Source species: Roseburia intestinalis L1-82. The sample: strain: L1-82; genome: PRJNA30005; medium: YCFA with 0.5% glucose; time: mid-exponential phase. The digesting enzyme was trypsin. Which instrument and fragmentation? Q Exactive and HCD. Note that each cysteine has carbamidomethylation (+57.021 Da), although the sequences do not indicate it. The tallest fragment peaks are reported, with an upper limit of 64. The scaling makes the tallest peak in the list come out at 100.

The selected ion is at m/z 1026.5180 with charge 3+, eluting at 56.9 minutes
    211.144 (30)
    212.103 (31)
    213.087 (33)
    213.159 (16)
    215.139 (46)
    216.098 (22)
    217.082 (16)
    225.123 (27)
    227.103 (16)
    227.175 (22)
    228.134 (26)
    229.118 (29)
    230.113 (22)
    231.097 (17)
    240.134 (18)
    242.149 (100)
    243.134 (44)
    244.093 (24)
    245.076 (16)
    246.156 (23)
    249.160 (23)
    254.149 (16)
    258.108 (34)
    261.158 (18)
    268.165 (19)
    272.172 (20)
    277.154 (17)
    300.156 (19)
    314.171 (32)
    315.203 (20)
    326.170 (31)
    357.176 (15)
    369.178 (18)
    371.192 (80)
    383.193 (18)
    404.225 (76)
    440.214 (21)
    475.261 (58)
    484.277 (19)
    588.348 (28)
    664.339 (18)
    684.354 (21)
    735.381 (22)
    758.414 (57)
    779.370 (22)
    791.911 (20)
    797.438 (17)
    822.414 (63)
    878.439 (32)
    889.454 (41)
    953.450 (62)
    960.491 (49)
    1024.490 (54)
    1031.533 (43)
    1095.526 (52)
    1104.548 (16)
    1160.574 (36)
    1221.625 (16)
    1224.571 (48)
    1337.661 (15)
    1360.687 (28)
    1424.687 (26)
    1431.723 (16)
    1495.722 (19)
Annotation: 242.149 b2, 371.192 b3, 404.225 y4, 822.414 y8, 953.450 y9, 475.261 y5, 758.414 y8-CH4SO, 1024.490 y10, 1095.526 y11, 960.491 y10-CH4SO, 1224.571 y12, 215.139 int(EI-CO), 243.134 int(EI), 1031.533 y11-CH4SO, 889.454 y9-CH4SO, 1160.574 y12-CH4SO, 258.108 int(QE), 213.087 int(PD), 314.171 int(EIA), 212.103 int(AAS-H2O), 326.170 int(PDL), 229.118 int(DL), 588.348 y6, 1360.687 y14-CH4SO, 225.123 b2-NH3, 1424.687 y14, 228.134 int(LN), 246.156 y2, 735.381 y7, 230.113 int(AAS), 684.354 b6, 440.214 int(PDLN), 791.911 b14²⁺, 1495.722 y15, 484.277 b4, 797.438 b7, 1431.723 y15-CH4SO, 1337.661 y13
Top candidate: LQEIAELKM(ox)PDLNAASLEAAMSM(ox)IAGTAR (0.99)
Mods: oxidation on M9 and oxidation on M23
Formula: C129H221N35O45S3
Mass error: +2.6 ppm
Share of listed intensity explained: 74%
Cleavages seen: 18 of 28
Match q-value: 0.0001
Measured neutral mass: 3076.532 Da
Stretches of unproven order: L1-Q2, A5-E6, K8-A14, G26-T27, A28-R29